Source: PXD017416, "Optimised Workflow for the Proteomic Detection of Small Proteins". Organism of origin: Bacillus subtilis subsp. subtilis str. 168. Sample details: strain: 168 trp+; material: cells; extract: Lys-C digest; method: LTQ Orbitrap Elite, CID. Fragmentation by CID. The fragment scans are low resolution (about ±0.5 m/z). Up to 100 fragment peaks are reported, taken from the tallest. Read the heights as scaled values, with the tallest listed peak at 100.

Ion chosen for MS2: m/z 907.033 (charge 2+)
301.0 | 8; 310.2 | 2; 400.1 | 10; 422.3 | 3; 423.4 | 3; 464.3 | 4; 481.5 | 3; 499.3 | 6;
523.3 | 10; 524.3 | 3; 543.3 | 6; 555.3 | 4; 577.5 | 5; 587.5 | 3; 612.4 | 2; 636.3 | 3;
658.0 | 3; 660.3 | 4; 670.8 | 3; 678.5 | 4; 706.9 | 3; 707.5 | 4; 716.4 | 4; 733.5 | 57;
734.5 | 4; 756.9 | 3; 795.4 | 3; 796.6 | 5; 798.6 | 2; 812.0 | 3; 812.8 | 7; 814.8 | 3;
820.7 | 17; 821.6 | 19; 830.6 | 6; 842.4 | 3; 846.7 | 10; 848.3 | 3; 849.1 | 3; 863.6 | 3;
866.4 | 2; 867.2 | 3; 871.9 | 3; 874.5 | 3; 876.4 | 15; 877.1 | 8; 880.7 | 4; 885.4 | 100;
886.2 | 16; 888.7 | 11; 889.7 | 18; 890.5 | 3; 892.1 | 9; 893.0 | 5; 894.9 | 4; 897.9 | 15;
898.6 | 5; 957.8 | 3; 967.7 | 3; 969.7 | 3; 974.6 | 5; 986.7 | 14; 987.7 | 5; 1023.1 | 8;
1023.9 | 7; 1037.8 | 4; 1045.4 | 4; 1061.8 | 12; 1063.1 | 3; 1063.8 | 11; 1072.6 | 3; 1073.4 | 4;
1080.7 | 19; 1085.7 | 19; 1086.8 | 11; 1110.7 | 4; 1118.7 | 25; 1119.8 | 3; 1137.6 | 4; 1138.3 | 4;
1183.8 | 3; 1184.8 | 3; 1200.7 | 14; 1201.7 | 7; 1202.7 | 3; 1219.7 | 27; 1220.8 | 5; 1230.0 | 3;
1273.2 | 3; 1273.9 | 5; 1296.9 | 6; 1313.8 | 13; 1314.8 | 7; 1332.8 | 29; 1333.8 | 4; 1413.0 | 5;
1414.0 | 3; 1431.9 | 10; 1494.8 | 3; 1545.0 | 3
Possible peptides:
1. [Carbamyl]-KPIVITGSQIPITFQK (75%)
2. K[Carbamyl]PIVITGSQIPITFQK (15%)
Too few site-determining ions to place the modification firmly.
Assigned peaks for the leading candidate: y6 = 733.5 | y12 = 1332.8 | y11 = 1219.7 | y10 = 1118.7 | b10 = 1080.7 | b8-18 or y15^2+ = 821.6 | precursor-18^2+ = 897.9 | y9 = 1061.8 | y4 = 523.3 | y7 = 846.7 | y13 = 1431.9 | y8 = 974.6 | b5-17 = 577.5 | y11 M+1 = 1220.8 | b4-17 = 464.3 | y12 M+1 = 1333.8 | b6-17 = 678.5 | y3 = 422.3 | y10 M+1 = 1119.8 | b4 = 481.5 | y4 M+1 = 524.3 | b9 = 967.7 | y14 = 1545.0